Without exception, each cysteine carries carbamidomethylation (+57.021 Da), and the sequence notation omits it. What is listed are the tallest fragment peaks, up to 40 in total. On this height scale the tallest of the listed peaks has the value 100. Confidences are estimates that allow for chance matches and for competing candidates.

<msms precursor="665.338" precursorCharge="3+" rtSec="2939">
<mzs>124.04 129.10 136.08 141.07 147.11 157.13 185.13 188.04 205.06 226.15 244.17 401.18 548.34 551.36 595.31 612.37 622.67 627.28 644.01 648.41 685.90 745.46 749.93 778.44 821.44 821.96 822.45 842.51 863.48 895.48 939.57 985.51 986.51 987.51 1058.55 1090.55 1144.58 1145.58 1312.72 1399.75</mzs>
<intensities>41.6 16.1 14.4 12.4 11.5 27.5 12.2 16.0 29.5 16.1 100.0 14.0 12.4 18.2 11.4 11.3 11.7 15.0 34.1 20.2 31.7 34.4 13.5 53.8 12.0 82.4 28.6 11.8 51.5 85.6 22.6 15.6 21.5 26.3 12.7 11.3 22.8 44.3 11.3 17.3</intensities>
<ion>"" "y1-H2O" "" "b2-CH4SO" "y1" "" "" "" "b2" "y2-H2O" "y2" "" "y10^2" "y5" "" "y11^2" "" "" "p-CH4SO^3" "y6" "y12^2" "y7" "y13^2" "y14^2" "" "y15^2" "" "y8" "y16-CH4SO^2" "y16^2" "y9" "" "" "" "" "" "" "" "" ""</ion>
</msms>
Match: GM(+15.99)M(+15.99)SGQFQRPPPPPPLPK
Certainty: 99%
Elemental formula: C89H140N24O24S2
Calculated monoisotopic mass: 1992.9914 Da
Share of listed intensity explained: 63%
Backbone bonds with an ion: 14 of 17
Order not fixed by the main ion series: G1-M2, P14-L16

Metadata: Sample species: Lathyrus oleraceus. Conditions of this sample: material: chloroplast membrane fraction; extract: sucrose gradient membrane fraction, in-gel tryptic digest. Protease: trypsin. Mass spectrometer used: Orbitrap Eclipse.